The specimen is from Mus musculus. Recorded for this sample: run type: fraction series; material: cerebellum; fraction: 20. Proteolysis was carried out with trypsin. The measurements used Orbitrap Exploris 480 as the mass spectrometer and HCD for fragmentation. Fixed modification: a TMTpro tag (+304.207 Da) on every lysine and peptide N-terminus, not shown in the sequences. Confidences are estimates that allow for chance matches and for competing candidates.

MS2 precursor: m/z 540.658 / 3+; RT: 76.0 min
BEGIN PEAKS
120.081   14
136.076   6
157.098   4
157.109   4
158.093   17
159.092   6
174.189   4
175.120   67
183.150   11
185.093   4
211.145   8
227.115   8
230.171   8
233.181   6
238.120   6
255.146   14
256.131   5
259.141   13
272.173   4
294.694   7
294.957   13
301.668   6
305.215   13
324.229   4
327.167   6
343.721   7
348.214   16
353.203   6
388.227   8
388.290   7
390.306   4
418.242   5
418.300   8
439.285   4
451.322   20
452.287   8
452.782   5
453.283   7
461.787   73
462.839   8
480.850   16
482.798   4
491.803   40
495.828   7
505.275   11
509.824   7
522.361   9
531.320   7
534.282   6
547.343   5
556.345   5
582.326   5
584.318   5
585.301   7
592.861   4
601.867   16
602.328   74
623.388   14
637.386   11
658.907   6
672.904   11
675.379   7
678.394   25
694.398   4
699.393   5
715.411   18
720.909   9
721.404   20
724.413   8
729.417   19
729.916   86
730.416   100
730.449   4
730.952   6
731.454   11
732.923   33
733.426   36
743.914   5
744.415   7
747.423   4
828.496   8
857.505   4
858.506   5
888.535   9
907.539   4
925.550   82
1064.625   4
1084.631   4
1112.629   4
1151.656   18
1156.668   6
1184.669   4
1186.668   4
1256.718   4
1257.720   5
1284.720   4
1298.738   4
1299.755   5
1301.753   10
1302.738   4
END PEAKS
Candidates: {"FSRPLLPSAATR": "99%"}
Theoretical neutral mass: 1618.9480 Da
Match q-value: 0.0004
Protein: PH and SEC7 domain-containing protein 1 (Psd, Q5DTT2)
Location: 886-897
Precursor neutral mass: 1618.952 Da
Residues the ladder does not order: S2-R3
Peak assignments: 120.081 (imm F), 157.109 (y(1)-H2O), 158.093 (y(1)-NH3), 175.120 (y(1)), 238.120 (internal PSA-H2O), 256.131 (internal PSA), 259.141 (y(2)-NH3), 301.668 (y(6)++), 305.215 (whole tag), 324.229 (internal PLL), 327.167 (internal PSAA), 348.214 (b(3)++), 388.227 (b(4)-NH3++), 418.242 (y(4)), 452.287 (b(1)), 453.283 (b(5)++), 505.275 (y(5)), 509.824 (b(6)++), 584.318 (y(6)-H2O), 585.301 (y(6)-NH3), 592.861 (b(8)-H2O++), 601.867 (b(8)++), 602.328 (y(6)), 637.386 (b(9)++), 672.904 (b(10)++), 678.394 (b(3)-NH3), 715.411 (y(7)), 828.496 (y(8)), 888.535 (b(5)-NH3), 907.539 (y(9)-H2O), 925.550 (y(9)), 1064.625 (y(10)-NH3), 1151.656 (y(11)-NH3)